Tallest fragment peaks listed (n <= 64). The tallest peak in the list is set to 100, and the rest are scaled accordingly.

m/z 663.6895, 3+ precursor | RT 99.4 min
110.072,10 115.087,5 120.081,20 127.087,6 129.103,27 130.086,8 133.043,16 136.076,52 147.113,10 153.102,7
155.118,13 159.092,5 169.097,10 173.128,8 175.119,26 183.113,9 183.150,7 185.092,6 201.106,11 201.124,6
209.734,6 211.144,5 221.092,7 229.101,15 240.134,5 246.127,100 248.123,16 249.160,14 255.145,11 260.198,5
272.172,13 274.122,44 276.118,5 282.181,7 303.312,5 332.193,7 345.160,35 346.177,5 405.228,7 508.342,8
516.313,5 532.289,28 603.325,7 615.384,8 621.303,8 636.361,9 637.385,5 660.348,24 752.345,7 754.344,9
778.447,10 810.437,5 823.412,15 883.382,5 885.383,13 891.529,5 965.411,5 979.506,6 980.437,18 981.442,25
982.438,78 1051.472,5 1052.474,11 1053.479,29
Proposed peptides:
1) LPALSSPSGVTGVYGAPYPR	secure
Elemental formula: C91H141N23O27 | Calculated mass: 1988.0367 Da | Error: +5.0 ppm | Cleavages seen: 10 of 19 | Protein: Doublecortin domain containing 2b (Dcdc2b, F7BCK0) | Taxon: Mus musculus | Measured neutral mass: 1988.047 Da
Fragment matches: 136.076 -> immonium Y; 532.289 -> y4; 175.119 -> y1; 660.348 -> y6; 823.412 -> y7; 272.172 -> y2; 255.145 -> y2-NH3; 603.325 -> y5; 282.181 -> b3; 183.150 -> a2; 979.506 -> y9; 211.144 -> b2; 810.437 -> b9
Looks chimeric with: C(cam)LAPMMSEVMR, charge 2, m/z 662.80; its peaks: 274.122 -> b2; 345.160 -> b3; 405.228 -> y3; 621.303 -> y5; 752.345 -> y6; 883.382 -> y7; 980.437 -> y8; 1051.472 -> y9

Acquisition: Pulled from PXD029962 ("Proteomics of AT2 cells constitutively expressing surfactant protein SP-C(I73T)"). Species: Mus musculus. The protease here was trypsin. Fragmentation: HCD; instrument: Q Exactive HF.